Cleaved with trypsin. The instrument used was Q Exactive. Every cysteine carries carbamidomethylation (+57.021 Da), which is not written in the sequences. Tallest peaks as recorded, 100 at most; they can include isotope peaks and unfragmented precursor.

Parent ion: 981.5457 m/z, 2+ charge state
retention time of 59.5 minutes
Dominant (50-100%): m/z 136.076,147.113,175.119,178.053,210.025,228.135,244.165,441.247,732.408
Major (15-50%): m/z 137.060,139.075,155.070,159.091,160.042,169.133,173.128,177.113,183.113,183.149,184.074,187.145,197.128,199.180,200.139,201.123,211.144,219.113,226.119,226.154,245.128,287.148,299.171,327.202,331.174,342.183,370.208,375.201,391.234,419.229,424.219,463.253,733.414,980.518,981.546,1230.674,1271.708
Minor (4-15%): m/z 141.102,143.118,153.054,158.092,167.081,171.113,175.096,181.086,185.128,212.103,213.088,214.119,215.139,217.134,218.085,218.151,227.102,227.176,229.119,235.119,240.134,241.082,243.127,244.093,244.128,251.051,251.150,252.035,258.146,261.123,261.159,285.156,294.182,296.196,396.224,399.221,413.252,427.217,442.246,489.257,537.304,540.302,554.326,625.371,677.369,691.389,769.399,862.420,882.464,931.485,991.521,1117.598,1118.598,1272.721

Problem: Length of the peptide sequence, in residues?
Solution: Its length is 18 residues.

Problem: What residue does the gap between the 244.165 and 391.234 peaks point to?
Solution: The observed gap, 147.069, agrees with the residue mass of phenylalanine (F), 147.068.

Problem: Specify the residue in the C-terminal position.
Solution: K = lysine.

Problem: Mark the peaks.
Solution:
- y1 +K, 147.113
- y2 +P, 244.165
- y3 +F, 391.234
- y6 +PLM, 732.408
- y11, 1271.708
- b2 +NI, 228.135
- b3 +A, 299.171
- b4 +A, 370.208
- b5 +A, 441.247
- b6 +I, 554.326
- b7 +H, 691.389
- b11, 1117.598
- b12 +I, 1230.674
- y2-18, 226.154
- b5-17, 424.219
- b6-17, 537.304
- a2, 200.139
- a5, 413.252
- p^2, 981.546
- AAA internal, 214.119
- IAAA internal, 327.202
- PLM internal, 342.183
- PSLE internal, 427.217
- PSLEI internal, 540.302
- b5 13C, 442.246
- y6 13C, 733.414
- b11 13C, 1118.598
- y11 13C, 1272.721

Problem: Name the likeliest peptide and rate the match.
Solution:
1. NIAAAIHPSLEIPLMFPK	0.99

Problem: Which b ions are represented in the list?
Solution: b2, b3, b4, b5, b6, b7, b11 and b12.

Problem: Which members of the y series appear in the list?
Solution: y1, y2, y3, y6 and y11.